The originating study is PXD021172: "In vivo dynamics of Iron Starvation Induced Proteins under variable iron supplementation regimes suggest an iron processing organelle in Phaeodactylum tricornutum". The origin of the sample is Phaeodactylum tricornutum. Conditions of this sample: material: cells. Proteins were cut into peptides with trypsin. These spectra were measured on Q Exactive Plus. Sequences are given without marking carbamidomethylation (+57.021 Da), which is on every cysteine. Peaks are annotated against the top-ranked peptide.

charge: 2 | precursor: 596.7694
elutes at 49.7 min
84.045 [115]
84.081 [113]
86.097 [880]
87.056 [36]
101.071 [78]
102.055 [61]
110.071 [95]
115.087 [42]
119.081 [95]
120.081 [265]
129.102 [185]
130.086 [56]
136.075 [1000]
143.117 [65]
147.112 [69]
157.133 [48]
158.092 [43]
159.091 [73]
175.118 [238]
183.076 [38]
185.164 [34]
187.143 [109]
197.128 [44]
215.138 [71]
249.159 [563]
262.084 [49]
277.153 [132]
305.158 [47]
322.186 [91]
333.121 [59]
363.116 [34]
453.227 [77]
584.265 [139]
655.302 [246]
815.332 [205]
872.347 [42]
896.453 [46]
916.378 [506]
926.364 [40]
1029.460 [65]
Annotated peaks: y1 +R = 175.118, y2 +F = 322.186, y3 +M = 453.227, y4 +M = 584.265, y5 +A = 655.302, y6 +C = 815.332, y7 +T = 916.378, y8 +L = 1029.460, b2 +YL = 277.153, y1-NH3 = 158.092, y2-NH3 = 305.158, a2 = 249.159, internal-LT-CO = 187.143, internal-LT-H2O = 197.128, internal-LT = 215.138, internal-TC = 262.084, internal-TCA = 333.121, internal-CAM = 363.116, imm(L/I) = 86.097, imm(F) = 120.081, imm(Y) = 136.075
Matches:
#1 YLTCAMMFR - 0.99
PTMs: only the fixed ones
Chemical formula: C52H81N13O13S3
Precursor error: +0.3 ppm
Share of listed intensity explained: 79%
Measured neutral mass: 1191.524 Da
Order taken from the database: none